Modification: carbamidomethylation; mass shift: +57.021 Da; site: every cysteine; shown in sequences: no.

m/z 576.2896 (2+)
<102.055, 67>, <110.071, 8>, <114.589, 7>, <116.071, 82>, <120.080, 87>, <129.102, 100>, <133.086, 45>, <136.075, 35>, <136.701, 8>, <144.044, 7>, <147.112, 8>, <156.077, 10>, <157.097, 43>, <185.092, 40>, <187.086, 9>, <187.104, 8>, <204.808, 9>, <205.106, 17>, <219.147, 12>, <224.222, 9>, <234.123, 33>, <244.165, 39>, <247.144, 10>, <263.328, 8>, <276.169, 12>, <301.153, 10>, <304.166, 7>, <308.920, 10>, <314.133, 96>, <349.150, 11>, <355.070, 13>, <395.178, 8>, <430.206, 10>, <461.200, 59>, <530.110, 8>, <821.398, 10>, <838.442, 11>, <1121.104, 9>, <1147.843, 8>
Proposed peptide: (+27.99)-GVEFVNSFKP (probable)
Chemical formula: C54H78N12O16 | Mass error: -1.1 ppm | Intensity explained: 58% | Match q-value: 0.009 | From protein: Pyruvate dehydrogenase E1 component subunit alpha, mitochondrial (pdhA, Q54C70) | Location: 368-377 | Species: Dictyostelium discoideum | Neutral mass: 1150.565 Da | Stretches of unproven order: G1-V2, V5-F8
Ions assigned: y1 (116.071), y2 (244.165), y7 (838.442), b2 (185.092), b3 (314.133), b4 (461.200), a2 (157.097), int(FV-CO) (219.147), int(FV) (247.144), int(FK) (276.169), int(NSF) (349.150), imm(E) (102.055), imm(F) (120.080)

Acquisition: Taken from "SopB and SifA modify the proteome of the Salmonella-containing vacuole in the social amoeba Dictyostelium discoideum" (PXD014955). Species in the dataset: Dictyostelium discoideum and Salmonella enterica subsp. enterica serovar Typhimurium str. 14028S. The sample: fraction: gel slice 7. The proteins were cleaved with trypsin. Run on Q Exactive, fragmented with HCD.